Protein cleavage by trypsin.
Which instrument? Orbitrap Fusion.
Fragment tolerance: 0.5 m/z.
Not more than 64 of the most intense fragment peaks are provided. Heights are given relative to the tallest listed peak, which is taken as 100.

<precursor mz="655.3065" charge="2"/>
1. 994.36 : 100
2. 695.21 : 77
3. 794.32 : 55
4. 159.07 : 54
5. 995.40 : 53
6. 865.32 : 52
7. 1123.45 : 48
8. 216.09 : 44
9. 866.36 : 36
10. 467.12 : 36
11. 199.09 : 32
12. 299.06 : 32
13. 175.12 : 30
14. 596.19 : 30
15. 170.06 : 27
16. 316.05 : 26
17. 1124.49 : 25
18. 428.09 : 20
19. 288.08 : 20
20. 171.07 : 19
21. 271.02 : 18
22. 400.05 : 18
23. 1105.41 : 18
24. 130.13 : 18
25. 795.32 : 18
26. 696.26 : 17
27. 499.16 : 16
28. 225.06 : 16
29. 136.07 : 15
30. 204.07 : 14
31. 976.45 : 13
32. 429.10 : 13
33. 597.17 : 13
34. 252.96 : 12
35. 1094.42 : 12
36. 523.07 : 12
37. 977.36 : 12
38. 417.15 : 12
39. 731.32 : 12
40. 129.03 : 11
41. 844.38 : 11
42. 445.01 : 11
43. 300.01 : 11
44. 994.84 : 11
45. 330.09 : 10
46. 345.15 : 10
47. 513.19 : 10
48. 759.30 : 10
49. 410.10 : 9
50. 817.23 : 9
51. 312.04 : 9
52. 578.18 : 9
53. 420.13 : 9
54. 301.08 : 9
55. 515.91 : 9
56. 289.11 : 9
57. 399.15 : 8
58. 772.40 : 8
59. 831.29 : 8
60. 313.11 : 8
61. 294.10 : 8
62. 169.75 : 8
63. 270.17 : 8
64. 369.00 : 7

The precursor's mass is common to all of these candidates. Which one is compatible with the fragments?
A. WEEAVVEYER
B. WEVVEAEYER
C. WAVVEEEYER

A fits best.

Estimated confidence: confident
What each peak is: 136.07 Y immonium; 175.12 y1; 288.08 a2; 316.05 b2; 417.15 a3; 445.01 b3; 467.12 y3; 578.18 y4-18; 596.19 y4; 695.21 y5; 794.32 y6; 795.32 y6 iso1; 865.32 y7; 866.36 y7 iso1; 976.45 y8-18; 994.36 y8; 1105.41 y9-18; 1123.45 y9; 1124.49 y9 iso1